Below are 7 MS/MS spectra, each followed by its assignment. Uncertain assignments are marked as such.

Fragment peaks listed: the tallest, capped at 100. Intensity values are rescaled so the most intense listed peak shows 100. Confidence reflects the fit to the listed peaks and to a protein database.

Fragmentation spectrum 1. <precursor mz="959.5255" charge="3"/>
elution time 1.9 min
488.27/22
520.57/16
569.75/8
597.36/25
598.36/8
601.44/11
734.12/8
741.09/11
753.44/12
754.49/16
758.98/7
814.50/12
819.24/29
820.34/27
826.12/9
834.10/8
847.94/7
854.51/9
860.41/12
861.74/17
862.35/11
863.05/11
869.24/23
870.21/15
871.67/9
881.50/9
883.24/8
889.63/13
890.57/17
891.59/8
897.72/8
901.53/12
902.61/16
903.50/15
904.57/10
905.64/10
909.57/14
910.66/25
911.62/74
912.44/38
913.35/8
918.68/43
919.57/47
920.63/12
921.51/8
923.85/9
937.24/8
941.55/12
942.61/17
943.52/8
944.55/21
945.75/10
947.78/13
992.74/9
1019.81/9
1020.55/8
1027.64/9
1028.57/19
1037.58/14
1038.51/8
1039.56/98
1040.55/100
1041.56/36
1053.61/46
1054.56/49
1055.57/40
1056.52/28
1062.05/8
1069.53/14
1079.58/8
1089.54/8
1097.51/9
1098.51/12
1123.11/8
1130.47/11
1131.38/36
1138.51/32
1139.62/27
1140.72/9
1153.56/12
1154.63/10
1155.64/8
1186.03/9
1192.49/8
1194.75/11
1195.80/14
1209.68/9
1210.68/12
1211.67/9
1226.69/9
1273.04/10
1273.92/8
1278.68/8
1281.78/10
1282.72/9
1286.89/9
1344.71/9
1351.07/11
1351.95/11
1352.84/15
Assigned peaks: 488.27 is y4, 601.44 is y5, 814.50 is y7, 942.61 is y8, 834.10 is y15²⁺, 890.57 is y16²⁺, 753.44 is b7, 1097.51 is b11, 1210.68 is b12, 1281.78 is b13, 741.09 is b15²⁺, 1138.51 is b22²⁺, 1351.95 is b26²⁺, 1079.58 is b11-H2O, 911.62 is b18²⁺ or b9, 943.52 is y8+i, 1211.67 is b12+i
Match: AQILQQAGTSVLAQANQVP(ox)QNVLSLLR - unlikely, 30%

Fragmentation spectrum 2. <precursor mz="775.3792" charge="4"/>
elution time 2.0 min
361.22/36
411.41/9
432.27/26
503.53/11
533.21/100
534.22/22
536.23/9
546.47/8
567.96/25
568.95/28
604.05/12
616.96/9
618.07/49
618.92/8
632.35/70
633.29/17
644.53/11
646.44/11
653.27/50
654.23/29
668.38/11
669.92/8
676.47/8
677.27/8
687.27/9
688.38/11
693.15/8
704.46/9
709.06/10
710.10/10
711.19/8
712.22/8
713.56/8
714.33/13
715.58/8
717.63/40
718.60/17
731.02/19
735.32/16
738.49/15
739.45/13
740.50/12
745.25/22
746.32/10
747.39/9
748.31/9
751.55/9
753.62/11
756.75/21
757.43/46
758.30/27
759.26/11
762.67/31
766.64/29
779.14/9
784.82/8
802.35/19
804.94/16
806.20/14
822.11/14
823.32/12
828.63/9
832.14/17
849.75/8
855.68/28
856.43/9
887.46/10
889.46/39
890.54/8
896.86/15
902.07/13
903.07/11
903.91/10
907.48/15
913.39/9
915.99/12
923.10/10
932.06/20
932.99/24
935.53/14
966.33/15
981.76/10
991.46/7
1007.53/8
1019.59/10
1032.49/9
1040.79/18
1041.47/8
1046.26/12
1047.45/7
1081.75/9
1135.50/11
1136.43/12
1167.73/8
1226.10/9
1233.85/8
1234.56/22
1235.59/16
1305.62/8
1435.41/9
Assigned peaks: 361.22 is y3, 432.27 is y4, 533.21 is y5, 632.35 is y6, 745.25 is y7, 802.35 is y8, 889.46 is y9, 832.14 is y15²⁺, 932.06 is y17²⁺, 981.76 is y18²⁺, 1046.26 is y19²⁺, 1081.75 is y20²⁺, 1041.47 is b18²⁺, 991.46 is b9-NH3, 534.22 is y5+i, 633.29 is y6+i, 746.32 is y7+i, 890.54 is y9+i
Match: (fo)-HEIISEAEAEVAEIQEQFQSGLVTAGER - likely, 75%

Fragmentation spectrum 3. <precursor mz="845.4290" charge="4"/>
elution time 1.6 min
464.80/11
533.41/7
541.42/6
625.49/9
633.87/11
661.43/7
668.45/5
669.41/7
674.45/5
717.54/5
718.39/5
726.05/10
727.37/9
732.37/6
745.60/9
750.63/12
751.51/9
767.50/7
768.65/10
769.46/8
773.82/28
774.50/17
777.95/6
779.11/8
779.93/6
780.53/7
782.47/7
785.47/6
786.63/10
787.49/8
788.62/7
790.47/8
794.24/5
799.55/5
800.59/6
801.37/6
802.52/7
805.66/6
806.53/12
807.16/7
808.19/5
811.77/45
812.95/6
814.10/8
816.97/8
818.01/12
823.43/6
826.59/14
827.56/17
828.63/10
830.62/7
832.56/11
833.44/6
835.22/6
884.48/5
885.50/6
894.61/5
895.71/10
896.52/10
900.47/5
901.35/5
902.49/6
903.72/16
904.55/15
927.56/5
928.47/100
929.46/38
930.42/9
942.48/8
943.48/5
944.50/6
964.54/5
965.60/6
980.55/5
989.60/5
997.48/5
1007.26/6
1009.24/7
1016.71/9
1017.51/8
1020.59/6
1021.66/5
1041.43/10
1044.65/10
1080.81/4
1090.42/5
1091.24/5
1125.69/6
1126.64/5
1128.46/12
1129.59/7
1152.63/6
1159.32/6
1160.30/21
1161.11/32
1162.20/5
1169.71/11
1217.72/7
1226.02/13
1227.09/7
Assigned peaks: 732.37 is y6, 928.47 is y8, 464.80 is y8²⁺, 1041.43 is y9, 1128.46 is y10, 782.47 is b6, 633.87 is b11²⁺, 726.05 is b13²⁺, 1169.71 is b21²⁺, 1226.02 is b22²⁺, 818.01 is b22³⁺, 1044.65 is b28³⁺, 929.46 is y8+i, 1129.59 is y10+i
Match: HH(ox)QTYVNNANAALENLPEFASLPVEELITK - unlikely, 35%; alternatively H(ox)HQTYVNNANAALENLPEFASLPVEELITK - unlikely, 35%

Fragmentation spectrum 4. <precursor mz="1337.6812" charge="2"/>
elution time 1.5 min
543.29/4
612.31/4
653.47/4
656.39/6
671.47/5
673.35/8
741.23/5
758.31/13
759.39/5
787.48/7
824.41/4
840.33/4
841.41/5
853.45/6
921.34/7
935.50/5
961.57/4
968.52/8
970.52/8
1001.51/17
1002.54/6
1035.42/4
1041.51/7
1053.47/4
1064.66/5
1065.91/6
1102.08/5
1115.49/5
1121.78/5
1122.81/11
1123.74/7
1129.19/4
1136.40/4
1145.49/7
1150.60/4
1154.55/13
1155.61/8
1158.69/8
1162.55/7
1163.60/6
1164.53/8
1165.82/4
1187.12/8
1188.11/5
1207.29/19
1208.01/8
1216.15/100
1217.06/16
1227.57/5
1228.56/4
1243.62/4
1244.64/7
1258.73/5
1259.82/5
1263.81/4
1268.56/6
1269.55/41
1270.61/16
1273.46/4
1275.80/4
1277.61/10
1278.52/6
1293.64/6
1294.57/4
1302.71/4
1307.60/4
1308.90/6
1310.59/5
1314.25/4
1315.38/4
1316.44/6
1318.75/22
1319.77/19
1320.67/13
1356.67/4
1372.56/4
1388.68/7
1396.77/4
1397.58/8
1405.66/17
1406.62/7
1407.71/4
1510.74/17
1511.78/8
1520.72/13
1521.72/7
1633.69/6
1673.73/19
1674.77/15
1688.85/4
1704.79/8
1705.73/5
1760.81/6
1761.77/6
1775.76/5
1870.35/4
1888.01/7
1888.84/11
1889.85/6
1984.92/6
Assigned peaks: 673.35 is y6, 1001.51 is y9, 1164.53 is y10, 1277.61 is y11, 1405.66 is y12, 1520.72 is y13, 1633.69 is y14, 1704.79 is y15, 1122.81 is y20²⁺, 1187.12 is y21²⁺, 1243.62 is y22²⁺, 656.39 is b6, 841.41 is b8, 970.52 is b9, 1041.51 is b10, 1154.55 is b11, 1269.55 is b12, 1397.58 is b13, 1510.74 is b14, 1673.73 is b15, 1760.81 is b16, 1888.84 is b17, 1216.15 is b22²⁺, 1388.68 is y12-NH3, 824.41 is b8-NH3, 1984.92 is b18-NH3, 1002.54 is y9+i, 1155.61 is b11+i, 1270.61 is b12+i, 1278.52 is y11+i, 1406.62 is y12+i, 1511.78 is b14+i, 1521.72 is y13+i, 1674.77 is b15+i, 1705.73 is y15+i, 1761.77 is b16+i, 1889.85 is b17+i
Match: STLKPEGQQ(deam)ALDQLYSQLSNLDPK - likely, 75%; alternatively STLKPEGQ(deam)QALDQLYSQLSNLDPK - unlikely, 25%

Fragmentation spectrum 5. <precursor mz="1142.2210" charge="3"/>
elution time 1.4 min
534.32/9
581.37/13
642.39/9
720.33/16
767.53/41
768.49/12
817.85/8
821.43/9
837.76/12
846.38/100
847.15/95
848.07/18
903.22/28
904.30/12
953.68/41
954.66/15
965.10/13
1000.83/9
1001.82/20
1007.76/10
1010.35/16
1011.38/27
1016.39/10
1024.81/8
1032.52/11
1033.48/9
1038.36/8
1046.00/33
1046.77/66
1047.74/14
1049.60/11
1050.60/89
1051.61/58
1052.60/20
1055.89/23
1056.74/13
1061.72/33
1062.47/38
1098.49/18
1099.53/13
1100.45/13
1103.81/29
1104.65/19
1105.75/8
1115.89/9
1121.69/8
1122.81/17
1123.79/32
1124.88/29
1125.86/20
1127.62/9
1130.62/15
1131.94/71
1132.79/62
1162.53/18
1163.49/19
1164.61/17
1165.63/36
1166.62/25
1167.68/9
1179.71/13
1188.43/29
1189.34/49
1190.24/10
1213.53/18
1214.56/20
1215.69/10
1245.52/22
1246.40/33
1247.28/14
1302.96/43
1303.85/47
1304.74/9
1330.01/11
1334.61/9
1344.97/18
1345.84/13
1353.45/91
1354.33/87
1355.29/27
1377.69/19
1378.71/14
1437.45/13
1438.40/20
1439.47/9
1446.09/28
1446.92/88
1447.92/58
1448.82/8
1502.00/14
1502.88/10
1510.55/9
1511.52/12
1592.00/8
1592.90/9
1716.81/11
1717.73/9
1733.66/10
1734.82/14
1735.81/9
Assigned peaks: 581.37 is y5, 767.53 is y7, 1050.60 is y10, 1165.63 is y11, 1377.69 is y13, 817.85 is y15²⁺, 846.38 is y16²⁺, 903.22 is y17²⁺, 953.68 is y18²⁺, 1046.00 is y20²⁺, 1103.81 is y21²⁺, 1131.94 is y22²⁺, 1245.52 is y24²⁺, 1302.96 is y25²⁺, 1353.45 is y26²⁺, 1446.09 is y27²⁺, 1510.55 is y28²⁺, 1592.00 is y29²⁺, 1061.72 is y29³⁺, 534.32 is b4, 720.33 is b5, 821.43 is b6, 1049.60 is b8, 1162.53 is b9, 1334.61 is b11, 1733.66 is b15, 1024.81 is b18²⁺, 1130.62 is b20²⁺, 1330.01 is b24²⁺, 1121.69 is b20-H2O²⁺, 1032.52 is b8-NH3 or y10-H2O, 1188.43 is b21²⁺ or y23²⁺, 768.49 is y7+i, 1051.61 is y10+i, 1166.62 is y11+i, 1378.71 is y13+i
Match: LEYQWTNNIGDANTIGTRPDN(deam)GLLSVGVSYR - probable, 90%

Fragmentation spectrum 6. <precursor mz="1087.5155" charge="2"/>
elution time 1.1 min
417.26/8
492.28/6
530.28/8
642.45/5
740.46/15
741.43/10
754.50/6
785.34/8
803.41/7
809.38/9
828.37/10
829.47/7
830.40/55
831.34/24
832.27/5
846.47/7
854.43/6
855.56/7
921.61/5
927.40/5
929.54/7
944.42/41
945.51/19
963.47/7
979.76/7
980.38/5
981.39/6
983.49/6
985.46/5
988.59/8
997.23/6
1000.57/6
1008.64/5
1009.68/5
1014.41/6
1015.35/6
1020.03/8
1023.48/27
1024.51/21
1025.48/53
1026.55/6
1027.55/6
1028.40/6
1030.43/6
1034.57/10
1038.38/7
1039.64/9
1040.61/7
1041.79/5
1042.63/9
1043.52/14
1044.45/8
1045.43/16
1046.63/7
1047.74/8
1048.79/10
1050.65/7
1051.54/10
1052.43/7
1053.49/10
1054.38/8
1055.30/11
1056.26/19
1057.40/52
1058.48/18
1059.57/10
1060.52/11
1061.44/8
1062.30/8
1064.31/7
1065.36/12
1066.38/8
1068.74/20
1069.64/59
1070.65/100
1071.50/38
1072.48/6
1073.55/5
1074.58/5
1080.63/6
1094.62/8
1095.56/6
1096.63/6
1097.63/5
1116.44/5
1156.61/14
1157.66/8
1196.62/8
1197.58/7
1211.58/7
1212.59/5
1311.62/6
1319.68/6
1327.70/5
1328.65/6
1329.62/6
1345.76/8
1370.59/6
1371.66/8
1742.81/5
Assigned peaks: 530.28 is y4, 740.46 is y6, 854.43 is y7, 983.49 is y8, 1211.58 is y10, 1371.66 is y11, 803.41 is b8, 963.47 is b9, 785.34 is b8-H2O, 1060.52 is b10-H2O, 417.26 is y3 or b4, 1061.44 is b10-H2O+i, 1212.59 is y10+i
Match: DVTTGDTLC(cam)DP(ox)ENPIILER - possible, 40%

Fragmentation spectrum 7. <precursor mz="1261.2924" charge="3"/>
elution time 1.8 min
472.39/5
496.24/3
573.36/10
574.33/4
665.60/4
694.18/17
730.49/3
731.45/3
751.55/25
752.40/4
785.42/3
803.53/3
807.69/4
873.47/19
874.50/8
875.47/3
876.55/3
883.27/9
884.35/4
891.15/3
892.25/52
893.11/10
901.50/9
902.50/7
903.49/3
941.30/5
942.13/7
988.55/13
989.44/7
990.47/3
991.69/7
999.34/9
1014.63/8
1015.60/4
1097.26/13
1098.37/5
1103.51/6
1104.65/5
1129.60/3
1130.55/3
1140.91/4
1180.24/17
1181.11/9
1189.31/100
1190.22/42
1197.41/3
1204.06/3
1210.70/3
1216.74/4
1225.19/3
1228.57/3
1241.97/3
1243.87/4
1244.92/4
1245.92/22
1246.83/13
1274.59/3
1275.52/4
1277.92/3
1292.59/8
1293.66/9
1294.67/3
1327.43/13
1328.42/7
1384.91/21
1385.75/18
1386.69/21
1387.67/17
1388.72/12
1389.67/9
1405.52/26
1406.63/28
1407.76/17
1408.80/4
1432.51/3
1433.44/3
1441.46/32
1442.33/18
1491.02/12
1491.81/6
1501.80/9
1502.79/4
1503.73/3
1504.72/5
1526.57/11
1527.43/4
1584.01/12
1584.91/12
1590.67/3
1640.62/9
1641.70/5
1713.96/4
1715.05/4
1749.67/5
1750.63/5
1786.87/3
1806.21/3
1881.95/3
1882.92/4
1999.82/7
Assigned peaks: 472.39 is y4, 573.36 is y5, 873.47 is y8, 988.55 is y9, 1103.51 is y10, 1216.74 is y11, 1386.69 is y13, 1501.80 is y14, 751.55 is y14²⁺, 892.25 is y17²⁺, 1881.95 is y18, 999.34 is y19²⁺, 1097.26 is y21²⁺, 1189.31 is y23²⁺, 1245.92 is y24²⁺, 1327.43 is y25²⁺, 1384.91 is y26²⁺, 1441.46 is y27²⁺, 1491.02 is y28²⁺, 1526.57 is y29²⁺, 1584.01 is y30²⁺, 1640.62 is y31²⁺, 1713.96 is y32²⁺, 1749.67 is y33²⁺, 731.45 is b7, 901.50 is b9, 1014.63 is b10, 1129.60 is b11, 1292.59 is b12, 1405.52 is b13, 1180.24 is y23-H2O²⁺, 785.42 is b8-NH3, 1882.92 is b18-H2O, 574.33 is y5+i, 874.50 is y8+i, 989.44 is y9+i, 1015.60 is b10+i, 1104.65 is y10+i, 1130.55 is b11+i
Match: GVQAM(ox)LDAVIDYLPSPVDVPAIN(deam)GILDDGKDTPAER - confident, 98%

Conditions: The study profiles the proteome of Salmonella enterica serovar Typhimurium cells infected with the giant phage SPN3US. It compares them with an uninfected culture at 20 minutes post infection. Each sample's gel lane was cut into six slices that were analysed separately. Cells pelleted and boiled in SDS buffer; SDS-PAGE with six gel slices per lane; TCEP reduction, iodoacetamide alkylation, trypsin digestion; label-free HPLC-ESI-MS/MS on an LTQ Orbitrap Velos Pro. Proteins were cut into peptides with trypsin. Spectrometer: LTQ Orbitrap Velos. Fragment masses are of low resolution, good to about 0.5 m/z.